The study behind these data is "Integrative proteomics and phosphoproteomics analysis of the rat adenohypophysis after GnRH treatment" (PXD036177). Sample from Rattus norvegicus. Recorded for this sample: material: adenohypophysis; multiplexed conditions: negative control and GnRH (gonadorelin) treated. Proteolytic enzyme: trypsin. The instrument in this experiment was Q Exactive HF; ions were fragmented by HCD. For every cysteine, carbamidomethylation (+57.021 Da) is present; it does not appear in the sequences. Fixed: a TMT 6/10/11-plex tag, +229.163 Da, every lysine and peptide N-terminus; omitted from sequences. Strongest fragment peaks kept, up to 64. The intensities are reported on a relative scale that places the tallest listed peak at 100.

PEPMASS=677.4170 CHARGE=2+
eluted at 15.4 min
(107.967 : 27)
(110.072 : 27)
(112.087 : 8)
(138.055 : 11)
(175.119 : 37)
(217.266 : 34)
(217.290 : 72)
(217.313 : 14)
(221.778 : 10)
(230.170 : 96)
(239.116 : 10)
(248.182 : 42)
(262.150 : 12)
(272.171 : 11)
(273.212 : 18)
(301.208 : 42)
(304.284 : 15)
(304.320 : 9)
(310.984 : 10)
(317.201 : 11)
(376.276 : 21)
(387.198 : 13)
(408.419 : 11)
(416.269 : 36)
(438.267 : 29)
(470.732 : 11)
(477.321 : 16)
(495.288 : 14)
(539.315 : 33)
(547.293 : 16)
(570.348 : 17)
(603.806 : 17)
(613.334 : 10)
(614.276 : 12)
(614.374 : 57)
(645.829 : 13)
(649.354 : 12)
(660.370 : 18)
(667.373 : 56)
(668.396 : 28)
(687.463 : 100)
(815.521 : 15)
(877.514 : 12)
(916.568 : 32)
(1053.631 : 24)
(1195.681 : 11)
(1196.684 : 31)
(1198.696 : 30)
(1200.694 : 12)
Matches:
- AHTQPITK | confident, 99%
Modified residues: only the fixed ones; Chemical formula: C55[13C]8H106N14[15N]2O16; Monoisotopic mass: 1352.8182 Da; Mass error: +0.9 ppm; Source protein: Vesicular membrane protein p24 (Predicted), isoform CRA_a (Nrsn1, A6KLD9); Location: 164-171; Organism: Rattus norvegicus; Residues the ladder does not order: P5-I6
Peak assignments:
687.463 y4
230.170 whole tag
667.373 b4
301.208 b1
539.315 b3
916.568 y6
438.267 b2
110.072 H immonium
1053.631 y7
376.276 y1
273.212 a1
477.321 y2
815.521 y5
877.514 b6